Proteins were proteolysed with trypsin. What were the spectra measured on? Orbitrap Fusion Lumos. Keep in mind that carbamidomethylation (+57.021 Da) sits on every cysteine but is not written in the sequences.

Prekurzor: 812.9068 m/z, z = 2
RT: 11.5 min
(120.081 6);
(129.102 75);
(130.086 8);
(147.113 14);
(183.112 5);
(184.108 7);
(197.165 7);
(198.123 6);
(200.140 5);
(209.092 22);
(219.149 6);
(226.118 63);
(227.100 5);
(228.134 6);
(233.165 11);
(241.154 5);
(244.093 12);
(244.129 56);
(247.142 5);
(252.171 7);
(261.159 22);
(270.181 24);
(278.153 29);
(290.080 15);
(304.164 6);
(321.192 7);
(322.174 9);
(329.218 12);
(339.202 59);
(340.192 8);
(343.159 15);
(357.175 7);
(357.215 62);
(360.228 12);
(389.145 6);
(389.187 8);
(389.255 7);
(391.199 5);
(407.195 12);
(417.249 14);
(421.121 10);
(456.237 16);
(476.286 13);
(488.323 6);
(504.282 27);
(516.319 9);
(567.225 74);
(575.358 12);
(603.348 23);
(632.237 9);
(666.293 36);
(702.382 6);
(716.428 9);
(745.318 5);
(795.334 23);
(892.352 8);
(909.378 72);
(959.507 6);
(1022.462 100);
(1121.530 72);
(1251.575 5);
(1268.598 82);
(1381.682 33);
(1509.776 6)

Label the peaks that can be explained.
y1 +K 147.113; y2 +M 278.153; y3 +E 407.195; y4 +C 567.225; y5 +V 666.293; y6 +E 795.334; y7 +N 909.378; y8 +I 1022.462; y9 +V 1121.530; y10 +F 1268.598; y11 +L 1381.682; y12 +K 1509.776; b2 +DK 244.129; b3 +L 357.215; b4 +F 504.282; b5 +V 603.348; b6 +I 716.428; y1-H2O 129.102; y1-NH3 130.086; y3-H2O 389.187; y7-NH3 892.352; y10-NH3 1251.575; b2-H2O 226.118; b2-NH3 227.100; b3-H2O 339.202; a3 329.218; a4 476.286; a5 575.358; int. IN-CO 200.140; int. FV-CO 219.149; int. IN 228.134; int. LF-CO 233.165; int. NE 244.093; int. FV 247.142; int. LF 261.159; int. CE 290.080; int. NEV 343.159; int. INE 357.175; int. LFV 360.228; int. EVC 389.145; int. KLF 389.255; int. CEM 421.121; int. KLFV 488.323; Imm-F 120.081

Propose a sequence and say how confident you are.
DKLFVINEVCEMK (prob. 99%)

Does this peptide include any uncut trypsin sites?
It contains 1, located after K2.